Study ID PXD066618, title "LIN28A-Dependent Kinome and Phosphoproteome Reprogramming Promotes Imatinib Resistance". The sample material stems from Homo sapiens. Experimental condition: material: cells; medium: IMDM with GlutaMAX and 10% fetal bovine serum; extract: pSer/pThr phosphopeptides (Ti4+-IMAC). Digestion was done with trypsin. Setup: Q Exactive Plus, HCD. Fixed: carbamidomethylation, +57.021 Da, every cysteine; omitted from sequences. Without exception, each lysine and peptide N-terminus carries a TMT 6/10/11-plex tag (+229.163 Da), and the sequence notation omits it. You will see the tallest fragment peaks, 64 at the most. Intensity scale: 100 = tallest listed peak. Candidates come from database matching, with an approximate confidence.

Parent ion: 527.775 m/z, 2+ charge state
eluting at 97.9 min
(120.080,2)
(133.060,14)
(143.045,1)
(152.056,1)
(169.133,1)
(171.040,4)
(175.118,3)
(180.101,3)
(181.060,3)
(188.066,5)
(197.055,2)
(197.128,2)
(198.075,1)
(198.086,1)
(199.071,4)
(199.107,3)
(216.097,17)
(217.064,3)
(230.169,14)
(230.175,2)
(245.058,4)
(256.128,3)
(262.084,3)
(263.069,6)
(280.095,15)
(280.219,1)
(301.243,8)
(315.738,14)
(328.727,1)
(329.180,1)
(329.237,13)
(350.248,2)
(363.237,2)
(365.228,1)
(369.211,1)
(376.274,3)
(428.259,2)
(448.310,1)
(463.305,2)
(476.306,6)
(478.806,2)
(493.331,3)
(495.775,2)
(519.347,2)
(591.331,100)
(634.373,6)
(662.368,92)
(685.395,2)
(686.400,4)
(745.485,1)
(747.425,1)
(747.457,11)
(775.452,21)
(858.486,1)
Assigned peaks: y1 at 133.060, y2 at 280.095, b1 at 329.237, b2 at 476.306, b3 at 591.331, b4 at 662.368, b5 at 775.452, y2-CH4SO at 216.097, y2-H2O at 262.084, y2-NH3 at 263.069, y3-CH4SO at 329.180, b6-CH4SO at 858.486, a1 at 301.243, a2 at 448.310, a4 at 634.373, a5 at 747.457, parent-CH4SO 2+ at 495.775, imm(F) at 120.080, cleaved tag at 230.169
First choice: VFDAIM[Oxidation]N
Probability correct: 0.99
Modifications: oxidation on M6
Monoisotopic mass: 1053.5368 Da
Cleavages seen: 6 of 6
Observed mass: 1053.535 Da
Specificity: one end was not made by the enzyme